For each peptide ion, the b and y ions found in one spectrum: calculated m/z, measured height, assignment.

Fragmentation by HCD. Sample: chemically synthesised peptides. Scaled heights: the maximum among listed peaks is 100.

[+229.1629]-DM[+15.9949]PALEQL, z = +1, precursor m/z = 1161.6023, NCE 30
260.160 <6> y2
345.197 <100> b1
389.203 <3> y3
492.233 <94> b2
502.287 <3> y4
573.324 <1> y5
589.285 <7> b3
660.322 <53> b4
670.377 <48> y6
773.406 <62> b5
817.412 <7> y7
902.449 <63> b6
1030.508 <37> b7

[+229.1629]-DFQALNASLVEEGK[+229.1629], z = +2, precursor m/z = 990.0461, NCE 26
345.197 <60> b1
376.276 <15> y1
433.297 <79> y2
492.266 <27> b2
562.340 <48> y3
620.324 <58> b3
691.361 <100> b4
790.451 <37> y5
804.445 <60> b5
903.535 <26> y6
918.488 <37> b6
1061.604 <30> y8
1076.557 <20> b8
1175.647 <40> y9
1189.641 <16> b9
1288.710 <45> b10
1359.768 <16> y11
1417.752 <9> b11
1546.795 <9> b12

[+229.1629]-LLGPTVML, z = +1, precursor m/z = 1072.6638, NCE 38
263.142 <2> y2
343.254 <100> b1
456.338 <55> b2
513.360 <40> b3
560.311 <2> y5
610.413 <2> b4
711.460 <25> b5
810.529 <11> b6
941.569 <5> b7

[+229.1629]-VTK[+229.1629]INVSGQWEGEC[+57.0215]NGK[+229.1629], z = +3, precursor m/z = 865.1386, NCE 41
329.239 <48> b1
376.276 <38> y1
394.276 <39> b3^2
430.286 <18> b2
433.297 <68> y2
450.818 <14> b4^2
507.839 <100> b5^2
547.340 <39> y3
557.373 <30> b6^2
600.889 <27> b7^2
629.400 <29> b8^2
693.429 <41> b9^2
707.371 <44> y4
787.544 <29> b3
836.413 <11> y5
893.435 <50> y6
900.628 <11> b4
1014.671 <20> b5
1022.477 <15> y7
1113.740 <6> b6
1208.557 <8> y8
1385.852 <5> b9

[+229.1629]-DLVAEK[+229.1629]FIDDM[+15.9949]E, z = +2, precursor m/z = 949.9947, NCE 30
295.096 <3> y2
345.197 <25> b1
410.123 <1> y3
458.281 <16> b2
525.150 <2> y4
557.350 <22> b3
557.847 <13> b6^2
628.387 <9> b4
631.381 <20> b7^2
638.234 <1> y5
687.924 <31> b8^2
745.437 <83> b9^2
757.429 <9> b5
802.950 <100> b10^2
876.468 <10> b11^2
1114.687 <2> b6
1142.560 <2> y7
1271.603 <1> y8
1342.640 <4> y9
1374.840 <1> b8
1441.708 <2> y10
1554.792 <2> y11

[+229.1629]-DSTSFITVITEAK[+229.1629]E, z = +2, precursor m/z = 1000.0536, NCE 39
345.197 <72> b1
432.229 <37> b2
505.318 <45> y2
533.277 <42> b3
576.355 <62> y3
620.309 <85> b4
705.398 <27> y4
767.377 <100> b5
806.446 <56> y5
880.461 <61> b6
919.530 <41> y6
926.527 <10> b13^2
981.509 <62> b7
1018.598 <21> y7
1080.578 <34> b8
1119.646 <33> y8
1193.661 <21> b9
1232.730 <13> y9
1379.798 <8> y10
1494.789 <5> b12

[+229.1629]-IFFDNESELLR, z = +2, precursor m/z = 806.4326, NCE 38
175.119 <93> y1
288.203 <12> y2
343.254 <100> b1
401.287 <39> y3
490.323 <50> b2
530.330 <6> y4
617.362 <42> y5
637.391 <23> b3
746.404 <8> y6
752.418 <64> b4
860.447 <90> y7
866.461 <20> b5
975.474 <17> y8
995.504 <18> b6
1082.536 <10> b7
1122.543 <21> y9
1211.578 <26> b8
1269.611 <47> y10
1324.662 <8> b9
1437.746 <8> b10

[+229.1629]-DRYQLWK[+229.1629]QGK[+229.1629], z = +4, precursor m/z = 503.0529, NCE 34
251.153 <19> b2^2
332.684 <8> b3^2
345.197 <12> b1
376.276 <19> y1
396.714 <15> b4^2
433.297 <35> y2
453.256 <8> b5^2
459.810 <73> y4^2
483.619 <8> b7^3
503.638 <73> y8^3
526.305 <4> b8^3
546.295 <8> b6^2
552.850 <100> y5^2
555.672 <19> y9^3
561.356 <31> y3
609.392 <42> y6^2
664.362 <8> b3
673.421 <8> y7^2
754.953 <8> y8^2

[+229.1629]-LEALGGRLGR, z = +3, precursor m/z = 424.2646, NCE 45
175.119 <27> y1
232.140 <13> y2
279.677 <2> y5^2
308.188 <2> y6^2
343.254 <44> b1
345.224 <17> y3
364.730 <3> y7^2
400.248 <6> y8^2
463.785 <1> b7^2
464.770 <3> y9^2
472.297 <100> b2
543.334 <32> b3
558.347 <2> y5
615.369 <4> y6
656.418 <2> b4
713.440 <2> b5
728.453 <2> y7
799.490 <3> y8
928.532 <1> y9

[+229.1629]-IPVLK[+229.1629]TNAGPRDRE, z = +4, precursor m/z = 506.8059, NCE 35
148.060 <1> y1
304.162 <13> y2
336.675 <2> y5^2
343.254 <37> b1
365.186 <2> y6^2
400.704 <2> y7^2
419.188 <2> y3
495.949 <2> y11^3
505.362 <24> b5^2
508.249 <2> y9^2
528.972 <1> y12^3
536.012 <1> b11^3
539.375 <18> b3
555.886 <8> b6^2
561.323 <100> y13^3
574.354 <16> b12^3
612.908 <10> b7^2
648.426 <2> b8^2
652.460 <1> b4
676.937 <2> b9^2
743.420 <1> y11^2
841.481 <6> y13^2